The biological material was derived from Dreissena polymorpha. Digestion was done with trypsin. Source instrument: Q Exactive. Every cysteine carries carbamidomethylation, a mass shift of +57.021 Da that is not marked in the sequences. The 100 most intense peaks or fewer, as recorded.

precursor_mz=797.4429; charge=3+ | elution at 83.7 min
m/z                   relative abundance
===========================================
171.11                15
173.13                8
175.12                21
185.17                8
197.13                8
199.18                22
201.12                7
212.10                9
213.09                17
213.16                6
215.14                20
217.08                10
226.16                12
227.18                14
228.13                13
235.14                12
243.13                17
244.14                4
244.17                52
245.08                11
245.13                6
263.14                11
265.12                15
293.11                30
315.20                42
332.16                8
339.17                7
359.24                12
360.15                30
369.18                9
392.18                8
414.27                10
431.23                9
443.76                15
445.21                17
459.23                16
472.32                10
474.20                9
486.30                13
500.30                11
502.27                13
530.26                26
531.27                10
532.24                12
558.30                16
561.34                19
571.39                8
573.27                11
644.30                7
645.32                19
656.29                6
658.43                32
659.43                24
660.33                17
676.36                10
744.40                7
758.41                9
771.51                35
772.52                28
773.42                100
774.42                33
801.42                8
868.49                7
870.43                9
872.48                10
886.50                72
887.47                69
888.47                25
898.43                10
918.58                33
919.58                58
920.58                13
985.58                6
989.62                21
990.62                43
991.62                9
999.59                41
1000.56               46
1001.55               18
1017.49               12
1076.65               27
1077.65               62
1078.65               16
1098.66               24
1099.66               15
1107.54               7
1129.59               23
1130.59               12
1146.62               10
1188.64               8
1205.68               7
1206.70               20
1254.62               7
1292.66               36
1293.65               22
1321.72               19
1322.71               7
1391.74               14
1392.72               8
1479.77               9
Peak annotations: a2 199.18; y2-H2O 226.16; b2 227.18; y2 244.17; y3 315.20; int(SPF) 332.16; int(PDF) 360.15; int(VYE) 392.18; y4 414.27; b8++ 443.76; int(PFAE) 445.21; int(PDFV) 459.23; int(NPDF) 474.20; b9++ 500.30; int(PDFVA) 530.26; int(PFAEI) 558.30; y5 561.34; y6 676.36; y13-NH3++ 744.40; y7 773.42; y7 M+1 774.42; b8-H2O 868.49; y8-NH3 870.43; b8 886.50; y8 887.47; b9 999.59; y9 1000.56; y9 M+1 1001.55; b10 1098.66; b10 M+1 1099.66; y10 1129.59; y10 M+1 1130.59; y11 1292.66; y11 M+1 1293.65; y12 1391.74
Putative peptide: ILKSPFAEIVYELNPDFVAPK (very likely, 90%)
PTMs: none | Molecular formula: C115H176N24O31 | Monoisotopic mass: 2389.2933 Da | Matched intensity: 47% | From protein: Asparagine--tRNA ligase, cytoplasmic (DPMN_115453, A0A9D4QSH3) | Taxon: Dreissena polymorpha | Measured neutral mass: 2389.307 Da
Likely interfering peptide: LGTDESAFLSVLAIR/2 at m/z 796.44, with b2 171.11; y1 175.12; y3 359.24; y4 472.32; y5 571.39; y6 658.43; y7 771.51; y8 918.58; y9 989.62; y10 1076.65; y11 1205.68